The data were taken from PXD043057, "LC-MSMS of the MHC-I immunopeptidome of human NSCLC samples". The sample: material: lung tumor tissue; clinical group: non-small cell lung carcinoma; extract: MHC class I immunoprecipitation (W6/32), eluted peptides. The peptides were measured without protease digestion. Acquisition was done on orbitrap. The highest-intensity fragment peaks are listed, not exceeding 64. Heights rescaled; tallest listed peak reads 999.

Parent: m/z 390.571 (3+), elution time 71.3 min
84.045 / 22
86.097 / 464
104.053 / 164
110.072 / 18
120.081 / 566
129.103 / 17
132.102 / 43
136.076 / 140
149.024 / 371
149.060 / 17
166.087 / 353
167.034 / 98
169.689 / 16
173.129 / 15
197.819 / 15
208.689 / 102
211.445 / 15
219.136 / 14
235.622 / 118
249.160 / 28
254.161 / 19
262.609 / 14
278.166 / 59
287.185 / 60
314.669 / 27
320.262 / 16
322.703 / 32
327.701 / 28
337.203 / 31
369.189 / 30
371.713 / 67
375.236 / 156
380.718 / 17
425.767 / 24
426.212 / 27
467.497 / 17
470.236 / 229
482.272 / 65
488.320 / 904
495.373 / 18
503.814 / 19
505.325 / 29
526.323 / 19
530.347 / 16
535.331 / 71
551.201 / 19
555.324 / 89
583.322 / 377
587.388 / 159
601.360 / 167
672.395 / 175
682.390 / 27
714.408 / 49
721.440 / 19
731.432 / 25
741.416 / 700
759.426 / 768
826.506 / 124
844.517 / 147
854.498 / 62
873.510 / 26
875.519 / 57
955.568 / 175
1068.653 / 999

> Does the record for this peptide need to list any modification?
The answer is no.

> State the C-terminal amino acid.
It is leucine or isoleucine (L/I).

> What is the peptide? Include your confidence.
TPRDLVLRSL
Assignment confidence: 0.99

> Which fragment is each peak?
86.097 L/I immonium
132.102 y1
219.136 y2
235.622 b4 2+
254.161 PR internal
337.203 b3-H2O
369.189 PRD internal
375.236 y3
470.236 b4
482.272 PRDL internal
488.320 y4
526.323 y9-NH3 2+
555.324 a5
583.322 b5
587.388 y5
682.390 b6
1068.653 y9

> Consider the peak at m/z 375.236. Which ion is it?
The peak at m/z 375.236 is the ion y3, which here means the last 3 residues (RSL), charge 1+.

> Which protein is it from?
Unconventional myosin-Ig (MYO1G, B0I1T2), residues 317 to 326.

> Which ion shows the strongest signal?
m/z 1068.653 is due to y9, that is, the last 9 residues (PRDLVLRSL), charge 1+.